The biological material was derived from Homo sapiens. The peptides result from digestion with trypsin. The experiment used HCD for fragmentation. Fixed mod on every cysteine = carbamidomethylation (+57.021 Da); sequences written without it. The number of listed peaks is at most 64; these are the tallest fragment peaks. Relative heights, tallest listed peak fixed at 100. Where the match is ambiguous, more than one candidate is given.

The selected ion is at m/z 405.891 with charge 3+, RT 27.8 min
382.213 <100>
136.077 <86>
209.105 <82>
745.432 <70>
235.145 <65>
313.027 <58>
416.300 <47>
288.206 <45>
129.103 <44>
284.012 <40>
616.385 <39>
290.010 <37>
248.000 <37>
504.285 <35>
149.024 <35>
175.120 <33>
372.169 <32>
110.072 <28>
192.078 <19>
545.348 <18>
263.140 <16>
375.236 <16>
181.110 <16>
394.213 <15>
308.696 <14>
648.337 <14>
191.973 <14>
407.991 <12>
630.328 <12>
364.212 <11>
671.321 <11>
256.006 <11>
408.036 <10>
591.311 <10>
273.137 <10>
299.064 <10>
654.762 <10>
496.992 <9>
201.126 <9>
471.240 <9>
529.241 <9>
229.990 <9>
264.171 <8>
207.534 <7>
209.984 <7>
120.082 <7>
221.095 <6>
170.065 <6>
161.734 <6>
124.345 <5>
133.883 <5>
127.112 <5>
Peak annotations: [(175.120, "y1"), (288.206, "y2"), (416.300, "y3"), (545.348, "y4"), (616.385, "y5"), (308.696, "y5(2+)"), (745.432, "y6"), (504.285, "y8(2+)"), (382.213, "y9(3+)"), (209.105, "b2"), (372.169, "b3"), (471.240, "b4"), (671.321, "b6"), (264.171, "y4-18(2+)"), (364.212, "y6-18(2+)"), (181.110, "a2"), (235.145, "YV-28 internal"), (263.140, "YV internal"), (110.072, "imm. H"), (136.077, "imm. Y")]
ID: AHYVEAEKLR - very strong
Modified residues: none | Elemental formula: C54H86N16O16 | Monoisotopic mass: 1214.6408 Da | Matched intensity: 60%